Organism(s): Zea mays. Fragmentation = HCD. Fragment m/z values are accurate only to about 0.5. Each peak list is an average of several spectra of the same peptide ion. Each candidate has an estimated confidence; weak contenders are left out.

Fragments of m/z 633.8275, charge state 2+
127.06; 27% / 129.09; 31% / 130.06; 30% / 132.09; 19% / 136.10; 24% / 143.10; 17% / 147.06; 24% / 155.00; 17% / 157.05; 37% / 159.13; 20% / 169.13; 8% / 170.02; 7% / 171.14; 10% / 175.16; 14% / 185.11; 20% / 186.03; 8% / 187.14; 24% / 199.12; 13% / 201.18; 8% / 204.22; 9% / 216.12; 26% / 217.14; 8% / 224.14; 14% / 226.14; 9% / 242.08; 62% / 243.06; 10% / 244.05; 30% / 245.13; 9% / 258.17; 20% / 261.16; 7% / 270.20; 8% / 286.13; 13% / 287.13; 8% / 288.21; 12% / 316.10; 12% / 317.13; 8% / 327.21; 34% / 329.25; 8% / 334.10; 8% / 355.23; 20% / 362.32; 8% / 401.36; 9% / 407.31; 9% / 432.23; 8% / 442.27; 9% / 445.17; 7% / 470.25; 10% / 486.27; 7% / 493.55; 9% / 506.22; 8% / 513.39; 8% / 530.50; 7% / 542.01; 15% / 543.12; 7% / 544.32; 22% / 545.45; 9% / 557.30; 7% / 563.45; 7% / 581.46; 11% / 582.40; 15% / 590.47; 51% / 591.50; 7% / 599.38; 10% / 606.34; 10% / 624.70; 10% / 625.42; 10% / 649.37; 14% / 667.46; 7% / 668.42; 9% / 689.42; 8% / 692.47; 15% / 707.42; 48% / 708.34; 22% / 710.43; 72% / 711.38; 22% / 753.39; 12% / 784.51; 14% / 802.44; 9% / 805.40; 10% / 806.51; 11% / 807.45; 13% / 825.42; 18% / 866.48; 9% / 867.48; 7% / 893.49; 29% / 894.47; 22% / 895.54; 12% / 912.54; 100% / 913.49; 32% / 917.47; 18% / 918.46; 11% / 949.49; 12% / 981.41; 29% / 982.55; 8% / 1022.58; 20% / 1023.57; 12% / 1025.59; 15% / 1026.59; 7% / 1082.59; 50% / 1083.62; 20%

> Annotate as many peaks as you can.
129.09: y1-H2O, 136.10: immonium Y, 147.06: y1, 157.05: a2, 185.11: b2, 224.14: b3-H2O, 242.08: b3, 327.21: a4, 355.23: b4, 407.31: y3, 442.27: b5, 513.39: y8^2, 542.01: y9^2, 557.30: b6, 563.45: y4, 590.47: y10^2, 710.43: y5, 711.38: y5 M+1, 807.45: y6-H2O, 825.42: y6, 912.54: y7, 913.49: y7 M+1, 1025.59: y8, 1026.59: y8 M+1, 1082.59: y9, 1083.62: y9 M+1

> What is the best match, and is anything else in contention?
SPGISDFRPYK
Assignment confidence: 95%

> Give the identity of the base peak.
That peak, m/z 912.54, is y7: the last 7 residues (SDFRPYK), charge 1+.

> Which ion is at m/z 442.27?
What appears at m/z 442.27 is b5, namely the first 5 residues (SPGIS), charge 1+.

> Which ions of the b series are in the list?
b2, b3, b4, b5 and b6.

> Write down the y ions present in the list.
y1, y3, y4, y5, y6, y7, y8, y9 and y10.